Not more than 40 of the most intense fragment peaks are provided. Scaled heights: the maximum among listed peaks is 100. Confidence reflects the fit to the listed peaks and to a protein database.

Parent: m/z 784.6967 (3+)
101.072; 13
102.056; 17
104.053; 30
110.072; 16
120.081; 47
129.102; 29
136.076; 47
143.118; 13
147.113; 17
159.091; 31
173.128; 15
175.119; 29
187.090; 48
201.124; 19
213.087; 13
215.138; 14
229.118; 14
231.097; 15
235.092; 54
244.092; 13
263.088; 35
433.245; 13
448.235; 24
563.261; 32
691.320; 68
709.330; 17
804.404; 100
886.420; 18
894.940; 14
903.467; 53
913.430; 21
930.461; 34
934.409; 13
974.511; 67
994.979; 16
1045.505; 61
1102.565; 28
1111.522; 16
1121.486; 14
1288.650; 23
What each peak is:
101.07: immonium Q
102.06: immonium E
104.05: immonium M
159.09: immonium W
175.12: y1
213.09: internal TE-H2O
231.10: internal TE
235.09: a2
244.09: internal QD
263.09: b2
448.24: y3
563.26: y4
691.32: y5
804.40: y6
886.42: b15-H2O++
894.94: y14++
903.47: y7
930.46: y15++
974.51: y8
994.98: y16++
1045.51: y17++
1102.57: y9
1288.65: y10
Peptide candidates:
1. MMTEAEQDKWQAVLQDC[Carbamidomethyl]IR (99%)
Mods: carbamidomethylation on C17 | Elemental formula: C98H158N28O33S3 | Theoretical neutral mass: 2351.0708 Da | Precursor mass error: -1.1 ppm | Share of listed intensity explained: 68% | Protein match: Protein Niban 2 (NIBAN2, Q96TA1) | Protein positions: 174-192 | Observed mass: 2351.068 Da

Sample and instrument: The sample material stems from Homo sapiens. Conditions of this sample: material: prostate tissue, FFPE radical prostatectomy; extract: whole cell protein extract, FASP digest; method: super-SILAC spike-in, SAX fractionation, Q Exactive. MS/MS fragmentation: HCD.